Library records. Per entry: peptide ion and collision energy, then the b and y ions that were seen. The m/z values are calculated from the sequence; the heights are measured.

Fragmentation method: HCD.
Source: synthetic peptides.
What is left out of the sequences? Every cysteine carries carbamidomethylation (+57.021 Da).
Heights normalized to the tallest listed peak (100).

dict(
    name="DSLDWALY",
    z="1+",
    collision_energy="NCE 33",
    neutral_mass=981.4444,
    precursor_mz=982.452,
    masses=[203.066,295.165,316.150,431.177,617.257,688.294,801.378],
    heights=[35,17,41,89,42,100,14],
    label=["b2","y2","b3","b4","b5","b6","b7"]
)

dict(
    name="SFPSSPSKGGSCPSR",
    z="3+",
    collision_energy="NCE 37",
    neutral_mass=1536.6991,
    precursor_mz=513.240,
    masses=[175.119,235.108,359.204,424.706,468.222,516.748,519.234,560.264,603.780,606.266,652.307,663.288,720.309,848.404,935.436,1032.489,1119.521,1206.553],
    heights=[20,3,17,17,15,72,6,34,40,9,29,17,100,19,28,33,5,7],
    label=["y1","b2","y3","y8(2+)","y9(2+)","y10(2+)","y4","y11(2+)","y12(2+)","y5","y13(2+)","y6","y7","y8","y9","y10","y11","y12"]
)

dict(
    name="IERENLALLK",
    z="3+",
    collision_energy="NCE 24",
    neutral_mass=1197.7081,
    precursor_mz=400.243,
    masses=[147.113,222.663,243.134,260.197,279.205,321.664,373.281,378.206,399.235,413.725,444.318,478.798,528.278,543.319,557.402,642.321,671.445,755.405,826.442,939.526],
    heights=[14,2,2,13,1,6,14,3,1,2,25,21,2,100,4,24,1,6,13,10],
    label=["y1","y4(2+)","b2","y2","y5(2+)","b5(2+)","y3","b6(2+)","b3","b7(2+)","y4","y8(2+)","b4","y9(2+)","y5","b5","y6","b6","b7","b8"]
)

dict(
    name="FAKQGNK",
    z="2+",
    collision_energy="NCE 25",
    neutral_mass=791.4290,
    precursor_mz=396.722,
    masses=[147.113,219.113,261.156,287.669,318.177,323.188,446.236,574.331,645.368],
    heights=[100,38,63,53,11,35,16,95,67],
    label=["y1","b2","y2","y5(2+)","y3","y6(2+)","y4","y5","y6"]
)

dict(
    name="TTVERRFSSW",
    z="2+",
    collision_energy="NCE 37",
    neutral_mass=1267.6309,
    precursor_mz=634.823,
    masses=[203.103,205.097,292.129,372.212,419.720,445.746,489.262,532.778,533.775,584.299,587.315,682.331,838.432,967.474,1066.543],
    heights=[78,87,59,35,100,6,22,65,20,13,7,30,7,7,7],
    label=["b2","y1","y2","b6(2+)","y6(2+)","b7(2+)","b8(2+)","b9(2+)","y8(2+)","y9(2+)","b5","y5","y6","y7","y8"]
)

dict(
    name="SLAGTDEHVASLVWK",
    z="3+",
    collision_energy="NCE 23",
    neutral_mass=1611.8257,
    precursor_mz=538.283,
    masses=[201.123,272.160,333.192,534.795,642.833,671.344,703.414,706.862],
    heights=[18,2,3,1,3,18,2,100],
    label=["b2","b3","y2","y9(2+)","y11(2+)","y12(2+)","y6","y13(2+)"]
)

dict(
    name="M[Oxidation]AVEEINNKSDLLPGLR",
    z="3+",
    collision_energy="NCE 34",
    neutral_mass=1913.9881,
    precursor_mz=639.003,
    masses=[175.119,219.080,221.642,288.203,318.148,345.224,442.277,447.191,499.803,555.361,556.825,576.233,613.846,668.445,670.388,689.317,734.910,783.472,799.431,848.965,870.504,884.484,998.599,1112.642,1226.685,1339.769],
    heights=[16,43,7,2,33,5,100,4,6,20,5,3,12,33,11,2,12,24,27,20,73,8,12,9,14,3],
    label=["y1","b2","y4(2+)","y2","b3","y3","y4","b4","y9(2+)","y5","y10(2+)","b5","y11(2+)","y6","y12(2+)","b6","y13(2+)","y7","y14(2+)","y15(2+)","y8","y16(2+)","y9","y10","y11","y12"]
)

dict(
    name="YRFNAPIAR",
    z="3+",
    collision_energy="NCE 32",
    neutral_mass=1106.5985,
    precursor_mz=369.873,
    masses=[175.119,228.650,246.156,291.145,320.172,326.664,359.240,456.293,467.240,472.775,527.330,581.283,652.320],
    heights=[45,28,44,4,19,2,61,100,11,1,3,63,12],
    label=["y1","y4(2+)","y2","b4(2+)","b2","b5(2+)","y3","y4","b3","y8(2+)","y5","b4","b5"]
)

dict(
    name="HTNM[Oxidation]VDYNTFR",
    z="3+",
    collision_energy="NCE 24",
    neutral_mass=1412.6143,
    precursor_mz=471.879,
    masses=[175.119,212.121,239.114,250.600,300.134,322.187,350.674,353.157,357.647,408.188,423.235,500.192,537.278,546.724,599.261,700.341,714.288,815.368,877.351,914.437,991.394],
    heights=[4,1,3,58,10,12,7,26,18,2,32,100,55,3,15,61,48,67,5,5,1],
    label=["y1","y3(2+)","b2","b4(2+)","b5(2+)","y2","y5(2+)","b3","b6(2+)","y6(2+)","y3","b4","y4","b9(2+)","b5","y5","b6","y6","b7","y7","b8"]
)